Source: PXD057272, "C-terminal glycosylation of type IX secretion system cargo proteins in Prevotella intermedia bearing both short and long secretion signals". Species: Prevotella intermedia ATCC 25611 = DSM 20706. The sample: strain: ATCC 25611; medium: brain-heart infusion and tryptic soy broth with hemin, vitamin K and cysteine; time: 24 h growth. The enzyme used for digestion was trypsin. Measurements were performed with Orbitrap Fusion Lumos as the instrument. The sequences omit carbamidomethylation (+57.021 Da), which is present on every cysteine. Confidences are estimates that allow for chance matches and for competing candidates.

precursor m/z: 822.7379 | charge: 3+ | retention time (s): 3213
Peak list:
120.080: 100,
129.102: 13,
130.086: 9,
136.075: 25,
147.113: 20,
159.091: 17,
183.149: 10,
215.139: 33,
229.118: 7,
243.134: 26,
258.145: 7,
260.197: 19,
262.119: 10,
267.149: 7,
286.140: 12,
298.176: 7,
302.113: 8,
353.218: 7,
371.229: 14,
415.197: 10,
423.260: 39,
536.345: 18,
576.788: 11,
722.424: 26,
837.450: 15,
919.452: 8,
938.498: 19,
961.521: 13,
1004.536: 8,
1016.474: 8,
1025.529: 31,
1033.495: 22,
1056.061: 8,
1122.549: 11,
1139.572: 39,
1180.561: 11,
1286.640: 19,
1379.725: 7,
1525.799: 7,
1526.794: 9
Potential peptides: {"LN[Deamidated]GINKDYNFFNSTDWLYLK": 0.98}
Modifications: deamidation on N2; Elemental formula: C116H164N26O34; Calculated monoisotopic mass: 2465.1903 Da; Neutral mass: 2465.192 Da; Stretches of unproven order: L1-N2, I4-Y8
Fragment ions: 147.113: y1; 260.197: y2; 423.260: y3; 536.345: y4; 722.424: y5; 837.450: y6; 938.498: y7; 1025.529: y8; 1139.572: y9; 1286.640: y10; 229.118: b2; 286.140: b3; 919.452: b8; 1033.495: b9; 1180.561: b10; 129.102: y1-H2O; 130.086: y1-NH3; 1122.549: y9-NH3; 1016.474: b9-NH3; 258.145: a3; 262.119: int(NF); 302.113: int(DW); 415.197: int(DWL); 120.080: Imm-F; 136.075: Imm-Y; 159.091: Imm-W